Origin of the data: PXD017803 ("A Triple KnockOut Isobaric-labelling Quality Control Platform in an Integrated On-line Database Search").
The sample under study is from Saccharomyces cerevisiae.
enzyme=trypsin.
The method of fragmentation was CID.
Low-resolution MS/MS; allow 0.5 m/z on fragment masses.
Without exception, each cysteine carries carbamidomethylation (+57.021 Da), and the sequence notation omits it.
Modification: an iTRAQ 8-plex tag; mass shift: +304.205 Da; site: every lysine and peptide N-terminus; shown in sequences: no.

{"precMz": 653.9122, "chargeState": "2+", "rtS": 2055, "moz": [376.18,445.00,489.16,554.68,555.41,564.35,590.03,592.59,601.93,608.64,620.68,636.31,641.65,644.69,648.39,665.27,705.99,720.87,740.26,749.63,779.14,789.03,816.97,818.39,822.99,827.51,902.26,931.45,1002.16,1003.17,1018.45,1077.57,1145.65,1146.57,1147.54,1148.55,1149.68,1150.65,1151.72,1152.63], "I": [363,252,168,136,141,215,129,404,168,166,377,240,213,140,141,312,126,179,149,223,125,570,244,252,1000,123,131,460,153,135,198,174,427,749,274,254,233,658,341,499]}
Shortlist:
1) ALFLIGVNR (99%)
Modified residues: only the fixed ones; Chemical formula: C54[13C]7H103N16[15N]O14; Precursor error: +1.7 ppm; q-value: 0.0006; Source protein: RQC trigger complex helicase SLH1 (SLH1, P53327); Order not fixed by the main ion series: L4-V7, N8-R9
Ion assignments:
y7: 818.39
y8: 931.45
b1: 376.18
b2: 489.16
b3: 636.31
b7: 1018.45
parent-H2O++: 644.69